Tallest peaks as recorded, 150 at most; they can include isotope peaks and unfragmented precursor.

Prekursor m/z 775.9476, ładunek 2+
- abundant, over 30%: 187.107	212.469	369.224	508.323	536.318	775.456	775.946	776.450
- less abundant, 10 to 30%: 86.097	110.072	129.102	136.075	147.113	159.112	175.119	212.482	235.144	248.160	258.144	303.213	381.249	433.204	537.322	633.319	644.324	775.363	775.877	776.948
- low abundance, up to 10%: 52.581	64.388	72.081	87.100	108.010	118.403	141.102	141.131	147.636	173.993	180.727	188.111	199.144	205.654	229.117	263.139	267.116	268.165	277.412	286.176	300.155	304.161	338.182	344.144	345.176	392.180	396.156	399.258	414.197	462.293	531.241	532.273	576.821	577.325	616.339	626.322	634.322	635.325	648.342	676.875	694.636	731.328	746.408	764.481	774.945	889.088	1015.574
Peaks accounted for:
147.113  y1
248.160  y2
462.293  y4
1015.574  y11
576.821  y12^2+
676.875  y14^2+
199.144  b2
286.176  b3
399.258  b4
536.318  b5
129.102  y1-18
268.165  b3-18
381.249  b4-18
508.323  a5
775.946  precursor^2+
338.182  int. SIH
72.081  imm(V)
86.097  imm(L/I)
110.072  imm(H)
87.100  imm(L/I) M+1
537.322  b5 M+1
577.325  y12^2+ M+1
776.450  precursor^2+ M+1
776.948  precursor^2+ M+2
Likeliest peptide: VVSIHPSAAGGITITK
P(correct): 0.90
Molecular formula: C69H119N19O21 | Calculated monoisotopic mass: 1549.8828 Da | Precursor mass error: -1.4 ppm | Bond coverage: 7 of 15 | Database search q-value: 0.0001 | Source protein: Large subunit ribosomal protein L28e (CNAG_04068, J9VHC1) | Location: 49-64 | Species: Cryptococcus neoformans | Observed mass: 1549.881 Da
Likely also present: SVASSDQELTVEER [z=2] - y1 175.119, b2 187.107, b3 258.144, y2 304.161, b4 345.176, y3 433.204, y4 532.273, y5 633.319, y6 746.408

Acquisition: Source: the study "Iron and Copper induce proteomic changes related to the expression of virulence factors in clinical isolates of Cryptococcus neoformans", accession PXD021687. In terms of species, the sample is from Cryptococcus neoformans VNI. Experimental condition: strain: clinical isolate 2807 (VNI); material: cytoplasmic protein extract of yeast cells; medium: minimal medium. The protease here was trypsin. Spectra from Q Exactive HF.